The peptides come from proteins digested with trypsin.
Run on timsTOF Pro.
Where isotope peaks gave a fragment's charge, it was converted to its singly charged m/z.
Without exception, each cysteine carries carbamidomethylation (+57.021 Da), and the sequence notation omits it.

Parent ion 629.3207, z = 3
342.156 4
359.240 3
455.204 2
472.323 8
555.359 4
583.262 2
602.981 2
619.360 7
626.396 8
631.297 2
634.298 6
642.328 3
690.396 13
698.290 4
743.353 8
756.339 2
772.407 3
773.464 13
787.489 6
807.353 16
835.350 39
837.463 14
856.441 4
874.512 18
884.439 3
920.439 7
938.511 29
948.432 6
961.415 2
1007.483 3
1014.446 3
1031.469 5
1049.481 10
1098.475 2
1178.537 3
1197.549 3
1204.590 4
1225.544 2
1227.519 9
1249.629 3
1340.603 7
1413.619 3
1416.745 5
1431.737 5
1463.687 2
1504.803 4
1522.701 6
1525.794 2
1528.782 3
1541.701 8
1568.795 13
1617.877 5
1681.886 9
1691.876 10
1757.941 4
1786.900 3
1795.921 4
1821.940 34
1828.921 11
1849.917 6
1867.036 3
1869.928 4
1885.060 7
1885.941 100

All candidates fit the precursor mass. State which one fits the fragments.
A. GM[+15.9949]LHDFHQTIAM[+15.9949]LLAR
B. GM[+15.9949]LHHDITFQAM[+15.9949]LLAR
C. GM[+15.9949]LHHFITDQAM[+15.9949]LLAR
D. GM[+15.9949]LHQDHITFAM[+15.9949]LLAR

Answer: D

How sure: 0.99
Fragment assignments: 359.240 (y3) | 472.323 (y4) | 619.360 (y5) | 690.396 (y6) | 837.463 (y7) | 938.511 (y8) | 1431.737 (y12) | 1568.795 (y13) | 1681.886 (y14) | 1828.921 (y15) | 455.204 (b4) | 583.262 (b5) | 698.290 (b6) | 835.350 (b7) | 948.432 (b8) | 1049.481 (b9) | 634.298 (b11²⁺) | 555.359 (y5-CH4SO) | 626.396 (y6-CH4SO) | 773.464 (y7-CH4SO) | 874.512 (y8-CH4SO) | 1504.803 (y13-CH4SO) | 1617.877 (y14-CH4SO) | 884.439 (b8-CH4SO) | 1031.469 (b9-H2O) | 1178.537 (b10-H2O) | 807.353 (a7) | 920.439 (a8) | 1885.941 (p)